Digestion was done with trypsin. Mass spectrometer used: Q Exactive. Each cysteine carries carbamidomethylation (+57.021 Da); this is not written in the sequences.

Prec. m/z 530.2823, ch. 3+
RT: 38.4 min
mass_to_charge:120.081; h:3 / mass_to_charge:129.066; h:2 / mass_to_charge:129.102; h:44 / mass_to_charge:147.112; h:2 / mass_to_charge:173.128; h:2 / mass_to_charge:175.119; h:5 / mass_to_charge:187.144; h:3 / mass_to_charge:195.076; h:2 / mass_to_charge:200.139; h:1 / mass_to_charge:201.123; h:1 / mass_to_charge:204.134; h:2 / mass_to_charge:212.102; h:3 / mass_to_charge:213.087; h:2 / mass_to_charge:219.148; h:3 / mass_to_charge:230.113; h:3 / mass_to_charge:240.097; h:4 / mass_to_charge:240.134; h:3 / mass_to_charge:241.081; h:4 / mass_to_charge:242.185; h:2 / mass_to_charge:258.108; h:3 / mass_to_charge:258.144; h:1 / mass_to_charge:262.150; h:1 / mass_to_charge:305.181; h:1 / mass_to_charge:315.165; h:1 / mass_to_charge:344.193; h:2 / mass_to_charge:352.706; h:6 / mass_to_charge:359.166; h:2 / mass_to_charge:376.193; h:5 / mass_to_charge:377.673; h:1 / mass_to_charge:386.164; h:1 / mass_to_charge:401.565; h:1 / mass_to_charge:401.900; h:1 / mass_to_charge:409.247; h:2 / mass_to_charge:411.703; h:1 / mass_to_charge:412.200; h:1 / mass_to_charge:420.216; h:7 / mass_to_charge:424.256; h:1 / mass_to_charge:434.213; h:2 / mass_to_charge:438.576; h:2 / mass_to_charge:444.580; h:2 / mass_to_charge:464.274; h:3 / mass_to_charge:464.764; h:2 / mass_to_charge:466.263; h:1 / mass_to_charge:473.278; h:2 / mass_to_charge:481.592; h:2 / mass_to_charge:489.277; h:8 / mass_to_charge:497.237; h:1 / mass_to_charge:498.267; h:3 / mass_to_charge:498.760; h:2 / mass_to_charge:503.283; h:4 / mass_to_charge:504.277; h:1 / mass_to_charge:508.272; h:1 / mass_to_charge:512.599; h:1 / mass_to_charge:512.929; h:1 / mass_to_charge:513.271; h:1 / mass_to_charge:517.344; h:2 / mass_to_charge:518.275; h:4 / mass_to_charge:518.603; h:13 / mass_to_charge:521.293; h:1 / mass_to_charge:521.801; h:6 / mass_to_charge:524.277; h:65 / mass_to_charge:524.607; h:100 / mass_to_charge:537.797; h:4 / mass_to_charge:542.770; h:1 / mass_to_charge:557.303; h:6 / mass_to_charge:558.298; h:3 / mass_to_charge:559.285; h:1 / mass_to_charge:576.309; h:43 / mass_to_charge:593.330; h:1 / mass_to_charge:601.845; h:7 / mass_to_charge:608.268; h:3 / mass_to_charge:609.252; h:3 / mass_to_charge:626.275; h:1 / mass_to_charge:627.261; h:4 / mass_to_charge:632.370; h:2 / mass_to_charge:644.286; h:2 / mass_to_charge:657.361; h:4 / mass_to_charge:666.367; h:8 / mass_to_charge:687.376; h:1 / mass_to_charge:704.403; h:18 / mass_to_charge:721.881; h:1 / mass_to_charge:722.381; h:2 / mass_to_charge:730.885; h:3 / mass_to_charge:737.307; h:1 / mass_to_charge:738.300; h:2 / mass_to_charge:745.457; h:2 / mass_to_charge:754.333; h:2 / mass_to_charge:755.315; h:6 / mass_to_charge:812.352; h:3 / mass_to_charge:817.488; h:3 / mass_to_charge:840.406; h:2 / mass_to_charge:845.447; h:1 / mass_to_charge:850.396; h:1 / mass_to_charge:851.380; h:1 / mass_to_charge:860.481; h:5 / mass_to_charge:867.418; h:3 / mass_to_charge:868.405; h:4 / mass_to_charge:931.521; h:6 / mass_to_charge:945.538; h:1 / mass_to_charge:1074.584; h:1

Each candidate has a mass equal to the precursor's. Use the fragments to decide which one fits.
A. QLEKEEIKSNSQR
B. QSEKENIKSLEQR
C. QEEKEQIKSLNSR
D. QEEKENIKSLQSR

Candidate C.

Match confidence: 99%
Peak identities: [(173.128, "int(SL-CO)"), (175.119, "y(1)"), (201.123, "int(SL)"), (230.113, "a(2)"), (240.097, "b(2)-H2O"), (240.134, "int(EK-H2O)"), (241.081, "b(2)-NH3"), (242.185, "int(IK)"), (258.108, "b(2)"), (258.144, "int(EK)"), (262.150, "y(2)"), (344.193, "y(6)-NH3²⁺"), (352.706, "y(6)²⁺"), (359.166, "y(3)-NH3"), (376.193, "y(3)"), (377.673, "b(6)-H2O²⁺"), (401.565, "y(10)³⁺"), (401.900, "y(10)³⁺ isotope"), (409.247, "y(7)²⁺"), (434.213, "b(7)-H2O²⁺"), (444.580, "y(11)³⁺"), (464.274, "y(8)-H2O²⁺"), (464.764, "y(8)-NH3²⁺"), (473.278, "y(8)²⁺"), (489.277, "y(4)"), (497.237, "b(4)-H2O"), (524.277, "precursor-H2O³⁺"), (524.607, "precursor-NH3³⁺"), (537.797, "y(9)²⁺"), (558.298, "y(5)-H2O"), (559.285, "y(5)-NH3"), (576.309, "y(5)"), (593.330, "y(10)-NH3²⁺"), (601.845, "y(10)²⁺"), (626.275, "b(5)-H2O"), (627.261, "b(5)-NH3"), (644.286, "b(5)"), (657.361, "y(11)-H2O²⁺"), (666.367, "y(11)²⁺"), (687.376, "y(6)-NH3"), (704.403, "y(6)"), (721.881, "y(12)-H2O²⁺"), (722.381, "y(12)-NH3²⁺"), (730.885, "y(12)²⁺"), (754.333, "b(6)-H2O"), (755.315, "b(6)-NH3"), (817.488, "y(7)"), (867.418, "b(7)-H2O"), (868.405, "b(7)-NH3"), (945.538, "y(8)"), (1074.584, "y(9)")]
Looks chimeric with: KADIDLTKR (2+), giving b(2) 200.139, b(3) 315.165, y(4) 517.344, y(5) 632.370, y(6) 745.457, y(7) 860.481, y(8) 931.521